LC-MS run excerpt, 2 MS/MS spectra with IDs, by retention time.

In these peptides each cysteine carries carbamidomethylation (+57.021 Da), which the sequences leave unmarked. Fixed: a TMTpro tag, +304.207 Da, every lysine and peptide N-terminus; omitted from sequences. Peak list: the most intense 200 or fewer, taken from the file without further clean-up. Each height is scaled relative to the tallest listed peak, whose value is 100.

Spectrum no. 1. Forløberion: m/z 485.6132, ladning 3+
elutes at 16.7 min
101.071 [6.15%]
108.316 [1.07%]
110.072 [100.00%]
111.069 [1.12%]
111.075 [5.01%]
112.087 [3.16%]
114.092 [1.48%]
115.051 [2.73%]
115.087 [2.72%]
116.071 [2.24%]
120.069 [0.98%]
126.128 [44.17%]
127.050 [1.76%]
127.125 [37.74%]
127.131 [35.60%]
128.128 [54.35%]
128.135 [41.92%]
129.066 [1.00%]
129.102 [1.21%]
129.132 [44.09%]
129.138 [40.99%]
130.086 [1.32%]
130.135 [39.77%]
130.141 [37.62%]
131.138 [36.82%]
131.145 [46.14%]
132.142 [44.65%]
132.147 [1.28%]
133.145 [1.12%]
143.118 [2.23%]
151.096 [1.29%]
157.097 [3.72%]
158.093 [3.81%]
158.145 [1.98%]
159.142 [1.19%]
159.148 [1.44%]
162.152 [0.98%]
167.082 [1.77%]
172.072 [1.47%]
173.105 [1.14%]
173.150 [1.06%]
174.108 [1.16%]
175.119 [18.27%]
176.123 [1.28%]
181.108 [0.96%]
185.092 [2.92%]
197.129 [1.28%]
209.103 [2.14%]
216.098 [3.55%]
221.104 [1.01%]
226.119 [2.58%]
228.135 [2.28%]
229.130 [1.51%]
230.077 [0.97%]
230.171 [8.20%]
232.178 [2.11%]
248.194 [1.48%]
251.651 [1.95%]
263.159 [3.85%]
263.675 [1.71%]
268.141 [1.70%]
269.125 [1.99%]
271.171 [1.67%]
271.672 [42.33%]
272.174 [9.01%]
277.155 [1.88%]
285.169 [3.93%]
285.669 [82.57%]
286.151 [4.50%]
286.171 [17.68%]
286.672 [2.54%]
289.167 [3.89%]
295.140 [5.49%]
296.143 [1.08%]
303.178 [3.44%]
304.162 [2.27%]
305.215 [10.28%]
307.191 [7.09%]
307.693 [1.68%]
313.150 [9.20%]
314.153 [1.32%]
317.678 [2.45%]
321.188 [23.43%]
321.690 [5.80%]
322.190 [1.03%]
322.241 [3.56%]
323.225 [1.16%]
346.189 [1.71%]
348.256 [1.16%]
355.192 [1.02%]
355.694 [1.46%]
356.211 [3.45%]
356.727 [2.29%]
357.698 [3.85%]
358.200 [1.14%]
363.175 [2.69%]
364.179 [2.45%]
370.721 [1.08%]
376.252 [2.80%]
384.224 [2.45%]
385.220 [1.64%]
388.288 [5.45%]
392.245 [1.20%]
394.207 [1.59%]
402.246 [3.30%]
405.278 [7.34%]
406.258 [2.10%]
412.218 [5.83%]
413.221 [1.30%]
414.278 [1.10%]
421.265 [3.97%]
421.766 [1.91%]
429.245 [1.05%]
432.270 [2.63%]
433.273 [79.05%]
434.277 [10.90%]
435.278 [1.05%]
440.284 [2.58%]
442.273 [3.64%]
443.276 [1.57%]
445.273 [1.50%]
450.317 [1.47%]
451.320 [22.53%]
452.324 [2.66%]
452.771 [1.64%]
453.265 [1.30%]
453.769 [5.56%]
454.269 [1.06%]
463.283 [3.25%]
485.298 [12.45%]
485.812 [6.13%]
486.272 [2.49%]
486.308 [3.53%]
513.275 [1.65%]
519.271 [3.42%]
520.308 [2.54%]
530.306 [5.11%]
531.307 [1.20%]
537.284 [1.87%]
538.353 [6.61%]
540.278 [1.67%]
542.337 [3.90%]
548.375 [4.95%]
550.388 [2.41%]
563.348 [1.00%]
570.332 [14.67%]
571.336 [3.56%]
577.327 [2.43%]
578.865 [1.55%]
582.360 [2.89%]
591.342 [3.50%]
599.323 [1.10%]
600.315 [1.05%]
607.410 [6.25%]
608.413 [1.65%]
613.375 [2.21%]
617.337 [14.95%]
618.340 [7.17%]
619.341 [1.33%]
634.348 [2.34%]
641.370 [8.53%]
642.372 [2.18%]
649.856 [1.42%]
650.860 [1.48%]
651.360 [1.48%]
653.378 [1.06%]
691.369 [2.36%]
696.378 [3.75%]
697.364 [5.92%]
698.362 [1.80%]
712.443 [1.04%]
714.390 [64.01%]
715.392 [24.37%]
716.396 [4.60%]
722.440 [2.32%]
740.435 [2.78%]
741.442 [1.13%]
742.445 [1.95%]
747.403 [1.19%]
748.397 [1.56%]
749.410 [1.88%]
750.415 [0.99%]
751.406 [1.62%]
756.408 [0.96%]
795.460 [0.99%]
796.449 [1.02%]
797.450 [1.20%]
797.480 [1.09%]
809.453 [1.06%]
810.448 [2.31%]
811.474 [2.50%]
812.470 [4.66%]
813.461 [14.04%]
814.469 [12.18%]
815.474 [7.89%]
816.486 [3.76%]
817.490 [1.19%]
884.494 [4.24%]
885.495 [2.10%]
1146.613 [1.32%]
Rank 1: QHAVPSQVQR isolated at M+1
Confidence: almost certain, 99%
Labelled peaks: Imm-H at 110.07 | b2²⁺ at 285.67 | b1 at 433.27 | y6 at 714.39 | reporter ion at 128.13 | reporter ion at 131.15 | reporter ion at 132.14 | reporter ion at 126.13 | reporter ion at 129.13 | reporter ion at 128.14 | reporter ion at 129.14 | reporter ion at 130.14 | reporter ion at 127.13 | reporter ion at 130.14 | reporter ion at 131.14 | reporter ion at 127.13 | y6 M+1 at 715.39 | b3²⁺ at 321.19 | y1 at 175.12 | b2²⁺ M+1 at 286.17 | y5 at 617.34 | b2 at 570.33 | y7 at 813.46 | y7 M+1 at 814.47 | b1 M+1 at 434.28 | cleaved tag at 305.22 | int. PSQ at 313.15 | b3 at 641.37 | y7 M+2 at 815.47 | a1 at 405.28 | y5 M+1 at 618.34 | Imm-Q at 101.07 | y6-NH3 at 697.36 | int. VPSQ at 412.22 | b3²⁺ M+1 at 321.69 | int. PSQ-H2O at 295.14 | y4 at 530.31 | Imm-H M+1 at 111.08 | y6 M+2 at 716.40 | y2-NH3 at 286.15 | y8 at 884.49 | y2-H2O at 285.17 | a2 at 542.34 | y6²⁺ at 357.70 | y1-NH3 at 158.09 | y6-H2O at 696.38 | int. PS-CO at 157.10 | b2 M+1 at 571.34 | int. SQ at 216.10 | y2 at 303.18 | y3 at 402.25 | Imm-R-NH3 at 112.09 | int. PS at 185.09 | b4 at 740.44 | b2²⁺ M+2 at 286.67 | int. QV at 228.14 | a3 at 613.38 | b3 M+1 at 642.37 | int. HA at 209.10 | y8 M+1 at 885.50 | b2-NH3²⁺ at 277.16 | y6-NH3 M+1 at 698.36 | int. PS-H2O at 167.08 | int. PSQVQ at 540.28 | y4-NH3 at 513.28 | y3-NH3 at 385.22 | y5 M+2 at 619.34 | int. PSQ M+1 at 314.15 | int. VPSQ M+1 at 413.22 | reporter ion at 132.15 | int. VP at 197.13 | y1 M+1 at 176.12 | y4 M+1 at 531.31 | y6²⁺ M+1 at 358.20 | b4 M+1 at 741.44 | reporter ion at 133.15 | y5-H2O at 599.32 | b4²⁺ at 370.72 | int. PSQ-H2O M+1 at 296.14 | b1 M+2 at 435.28 | y5-NH3 at 600.32 | a4 at 712.44 | b3²⁺ M+2 at 322.19 | int. HA-CO at 181.11

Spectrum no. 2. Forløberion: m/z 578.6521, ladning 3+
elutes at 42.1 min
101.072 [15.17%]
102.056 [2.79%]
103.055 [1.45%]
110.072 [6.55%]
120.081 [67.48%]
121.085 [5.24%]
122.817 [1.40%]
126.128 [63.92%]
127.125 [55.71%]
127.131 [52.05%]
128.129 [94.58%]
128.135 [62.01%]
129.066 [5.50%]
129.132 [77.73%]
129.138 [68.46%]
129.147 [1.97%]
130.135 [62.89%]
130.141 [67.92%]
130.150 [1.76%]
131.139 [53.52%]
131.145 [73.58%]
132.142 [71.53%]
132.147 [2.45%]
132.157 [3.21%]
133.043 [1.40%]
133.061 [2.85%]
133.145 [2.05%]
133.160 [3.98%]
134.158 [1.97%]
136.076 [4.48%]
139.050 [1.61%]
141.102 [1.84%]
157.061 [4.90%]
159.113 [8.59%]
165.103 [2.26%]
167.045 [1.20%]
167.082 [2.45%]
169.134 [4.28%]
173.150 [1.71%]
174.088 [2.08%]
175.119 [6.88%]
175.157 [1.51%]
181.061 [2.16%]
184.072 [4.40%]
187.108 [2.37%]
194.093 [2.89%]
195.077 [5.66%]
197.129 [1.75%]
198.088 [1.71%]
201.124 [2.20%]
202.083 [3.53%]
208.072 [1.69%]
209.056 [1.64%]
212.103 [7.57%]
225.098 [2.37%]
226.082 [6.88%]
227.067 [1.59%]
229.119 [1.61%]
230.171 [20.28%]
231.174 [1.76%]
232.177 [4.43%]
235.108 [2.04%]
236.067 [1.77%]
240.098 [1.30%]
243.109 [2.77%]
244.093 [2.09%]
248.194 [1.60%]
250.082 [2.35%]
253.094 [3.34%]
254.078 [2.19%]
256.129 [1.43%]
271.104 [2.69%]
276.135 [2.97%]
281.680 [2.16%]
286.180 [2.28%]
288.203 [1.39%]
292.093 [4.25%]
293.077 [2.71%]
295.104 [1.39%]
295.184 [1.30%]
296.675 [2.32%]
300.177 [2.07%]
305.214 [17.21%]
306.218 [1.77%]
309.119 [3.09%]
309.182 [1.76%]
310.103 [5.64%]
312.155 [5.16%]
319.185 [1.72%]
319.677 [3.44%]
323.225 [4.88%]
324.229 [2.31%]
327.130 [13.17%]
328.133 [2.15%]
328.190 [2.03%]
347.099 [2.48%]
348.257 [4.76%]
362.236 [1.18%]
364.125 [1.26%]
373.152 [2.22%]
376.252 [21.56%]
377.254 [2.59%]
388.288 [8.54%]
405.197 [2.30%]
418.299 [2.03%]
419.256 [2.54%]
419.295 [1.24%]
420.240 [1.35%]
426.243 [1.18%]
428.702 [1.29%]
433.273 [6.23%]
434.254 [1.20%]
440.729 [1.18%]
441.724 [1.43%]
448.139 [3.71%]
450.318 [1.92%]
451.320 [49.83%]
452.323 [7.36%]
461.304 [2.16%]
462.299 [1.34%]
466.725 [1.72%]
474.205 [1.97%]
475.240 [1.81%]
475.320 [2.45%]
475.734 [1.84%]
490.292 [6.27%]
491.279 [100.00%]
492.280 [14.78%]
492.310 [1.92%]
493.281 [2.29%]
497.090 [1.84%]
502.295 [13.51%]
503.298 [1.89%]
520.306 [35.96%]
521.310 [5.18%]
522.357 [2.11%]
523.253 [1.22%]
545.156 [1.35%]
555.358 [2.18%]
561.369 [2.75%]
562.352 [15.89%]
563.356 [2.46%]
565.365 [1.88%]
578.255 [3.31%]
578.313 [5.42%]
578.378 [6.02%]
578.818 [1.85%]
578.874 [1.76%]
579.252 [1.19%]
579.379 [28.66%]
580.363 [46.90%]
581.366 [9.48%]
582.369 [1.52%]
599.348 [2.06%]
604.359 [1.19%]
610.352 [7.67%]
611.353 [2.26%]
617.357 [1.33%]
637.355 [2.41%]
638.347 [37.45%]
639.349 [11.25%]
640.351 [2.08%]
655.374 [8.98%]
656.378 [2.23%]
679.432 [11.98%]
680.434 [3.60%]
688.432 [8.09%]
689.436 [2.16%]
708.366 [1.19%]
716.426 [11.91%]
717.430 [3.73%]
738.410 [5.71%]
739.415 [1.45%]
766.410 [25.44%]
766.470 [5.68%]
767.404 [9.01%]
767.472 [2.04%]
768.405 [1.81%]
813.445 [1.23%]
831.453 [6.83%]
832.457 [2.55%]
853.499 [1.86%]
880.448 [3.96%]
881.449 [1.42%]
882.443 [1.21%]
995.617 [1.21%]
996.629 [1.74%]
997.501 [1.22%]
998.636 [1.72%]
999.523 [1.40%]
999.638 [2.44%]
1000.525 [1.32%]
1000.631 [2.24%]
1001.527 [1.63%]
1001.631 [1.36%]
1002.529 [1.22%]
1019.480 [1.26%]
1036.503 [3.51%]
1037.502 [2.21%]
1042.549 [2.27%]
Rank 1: ADFQNSSVEK isolated at M+1
Confidence: almost certain, 99%
Labelled peaks: b2 at 491.28 | reporter ion at 128.13 | reporter ion at 129.13 | reporter ion at 131.15 | reporter ion at 132.14 | reporter ion at 129.14 | reporter ion at 130.14 | Imm-F at 120.08 | reporter ion at 126.13 | reporter ion at 130.14 | reporter ion at 128.14 | reporter ion at 127.13 | reporter ion at 131.14 | reporter ion at 127.13 | y1 at 451.32 | y2 at 580.36 | b3 at 638.35 | b4 at 766.41 | b1 at 376.25 | cleaved tag at 305.21 | y2-H2O at 562.35 | Imm-Q at 101.07 | b2 M+1 at 492.28 | y3 at 679.43 | b3 M+1 at 639.35 | y2 M+1 at 581.37 | int. SV-CO at 159.11 | a3 at 610.35 | y1 M+1 at 452.32 | a4 at 738.41 | y4 at 766.47 | prec³⁺ at 578.31 | Imm-F M+1 at 121.09 | a1 at 348.26 | int. NS-H2O at 184.07 | b5 at 880.45 | y3 M+1 at 680.43 | int. NS at 202.08 | b7-H2O at 1036.50 | int. FQ at 276.14 | Imm-E at 102.06 | int. QN at 243.11 | b1 M+1 at 377.25 | y2-H2O M+1 at 563.36 | reporter ion at 132.15 | int. SV at 187.11 | b2 M+2 at 493.28 | a3 M+1 at 611.35 | b7-H2O M+1 at 1037.50 | int. VE-CO at 201.12 | y2-H2O²⁺ at 281.68 | int. NS-CO at 174.09 | b3 M+2 at 640.35 | reporter ion at 133.15 | y4 M+1 at 767.47 | reporter ion at 134.16 | y5 at 853.50 | cleaved tag M+1 at 306.22 | int. VE at 229.12 | y2 M+2 at 582.37 | a4 M+1 at 739.42 | b5 M+1 at 881.45

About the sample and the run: Source species: Arabidopsis thaliana. The study asks how autophagy contributes to acquired thermotolerance in Arabidopsis lacking the HSP70 co-chaperone FES1a. atg7 and atg7 fes1a seedlings were heat-acclimated, exposed to lethal heat stress and allowed to recover for 24 h, with unstressed seedlings as controls, in three biological replicates. Proteomes were compared by TMT quantitative proteomics. Recorded for this sample: material: seedlings; medium: MS solid medium. Digest: trypsin. Mass spectrometer Q Exactive HF, fragmentation HCD.